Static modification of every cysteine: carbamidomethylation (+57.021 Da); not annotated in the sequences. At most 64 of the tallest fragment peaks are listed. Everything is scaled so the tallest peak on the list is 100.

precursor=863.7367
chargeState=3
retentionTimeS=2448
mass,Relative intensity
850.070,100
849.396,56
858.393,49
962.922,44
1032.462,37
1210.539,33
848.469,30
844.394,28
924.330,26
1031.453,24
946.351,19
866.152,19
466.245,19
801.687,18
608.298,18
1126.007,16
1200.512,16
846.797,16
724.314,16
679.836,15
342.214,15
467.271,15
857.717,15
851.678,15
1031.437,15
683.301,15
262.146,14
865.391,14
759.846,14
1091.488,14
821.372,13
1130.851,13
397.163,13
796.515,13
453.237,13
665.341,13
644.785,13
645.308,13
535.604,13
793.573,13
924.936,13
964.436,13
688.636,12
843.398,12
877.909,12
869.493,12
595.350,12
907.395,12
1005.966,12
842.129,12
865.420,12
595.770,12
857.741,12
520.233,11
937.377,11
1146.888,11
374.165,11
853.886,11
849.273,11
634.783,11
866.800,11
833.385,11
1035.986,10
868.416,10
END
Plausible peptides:
#1 (+43.01)-AVKWHYNEQSLHESLFGEESR - 0.20
#2 AVK(+43.01)WHYNEQSLHESLFGEESR - 0.20
#3 something else - 0.60
Observed mass: 2588.188 Da
Annotated peaks for the first candidate:
- 262.146: y2+
- 342.214: b3+
- 374.165: y3-NH3+
- 520.233: y4+
- 595.770: y10++
- 634.783: b10-H2O++
- 665.341: b5+
- 724.314: y6+
- 759.846: y13++
- 833.385: b13++
- 857.741: parent-H2O+++
- 907.395: y8-NH3+
- 924.936: b15-NH3++
- 962.922: y16++
- 1031.453: y17++
- 1091.488: b18-NH3++

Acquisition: Sample details: organism: Macaca fascicularis; material: sperm. Digested with trypsin. Data were collected on timsTOF Pro.